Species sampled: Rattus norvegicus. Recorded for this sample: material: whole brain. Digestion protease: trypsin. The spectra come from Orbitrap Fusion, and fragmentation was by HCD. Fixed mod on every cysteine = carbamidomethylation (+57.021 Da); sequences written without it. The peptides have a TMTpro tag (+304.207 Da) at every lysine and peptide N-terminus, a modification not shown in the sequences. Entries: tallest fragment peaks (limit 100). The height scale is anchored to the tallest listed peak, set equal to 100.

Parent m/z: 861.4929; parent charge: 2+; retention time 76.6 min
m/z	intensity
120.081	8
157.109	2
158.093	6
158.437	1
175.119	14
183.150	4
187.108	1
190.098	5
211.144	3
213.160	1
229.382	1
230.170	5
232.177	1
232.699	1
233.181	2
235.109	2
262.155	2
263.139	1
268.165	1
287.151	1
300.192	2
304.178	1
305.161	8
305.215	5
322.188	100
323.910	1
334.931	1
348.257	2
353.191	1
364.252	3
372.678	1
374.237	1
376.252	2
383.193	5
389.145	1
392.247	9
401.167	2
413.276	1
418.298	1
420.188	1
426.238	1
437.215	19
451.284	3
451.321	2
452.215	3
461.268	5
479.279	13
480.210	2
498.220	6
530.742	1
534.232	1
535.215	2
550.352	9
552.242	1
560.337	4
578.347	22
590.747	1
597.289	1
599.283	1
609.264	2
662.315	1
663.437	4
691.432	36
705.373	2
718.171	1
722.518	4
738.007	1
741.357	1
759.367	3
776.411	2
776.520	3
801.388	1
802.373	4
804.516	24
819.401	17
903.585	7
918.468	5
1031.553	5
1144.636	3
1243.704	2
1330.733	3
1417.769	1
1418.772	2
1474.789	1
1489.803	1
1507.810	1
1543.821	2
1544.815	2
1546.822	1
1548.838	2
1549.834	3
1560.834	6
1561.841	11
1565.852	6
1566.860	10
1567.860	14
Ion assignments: y2 (322.188), b4 (691.432), b5 (804.516), b3 (578.347), y3 (437.215), y7 (819.401), y1 (175.119), b2 (479.279), b1 (392.247), a3 (550.352), y2-17 (305.161), immonium F (120.081), b6 (903.585), internal PLGDD (498.220), y1-17 (158.093), internal PLGD (383.193), b2-18 (461.268), y9 (1031.553), y8 (918.468), cleaved tag (305.215), y7-17 (802.373), a4 (663.437), b3-18 (560.337), internal PL-28 (183.150), a2 (451.284), a5 (776.520), a1 (364.252), y12 (1330.733), y10 (1144.636), internal PL (211.144), y5 (609.264), internal LGDD (401.167), y1-18 (157.109), y4-17 (535.215), internal SVL (300.192), y11 (1243.704), y4 (552.242), y2-18 (304.178), internal SVLL (413.276), internal SV (187.108), y7-18 (801.388), y4-18 (534.232), y3-17 (420.188), internal PLG (268.165), internal VL (213.160)
Match: SSVLLVPLGDDFR
How sure: very strong, 99%
Not ruled out: none
Molecular formula: C72[13C]7H129N17[15N]2O23; Calculated mass: 1720.9684 Da; Precursor mass error: +1.6 ppm; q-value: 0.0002; From protein: Alpha-mannosidase (Man2a2, A0A0G2JWG1); Precursor neutral mass: 1720.971 Da; Order not fixed by the main ion series: P7-L8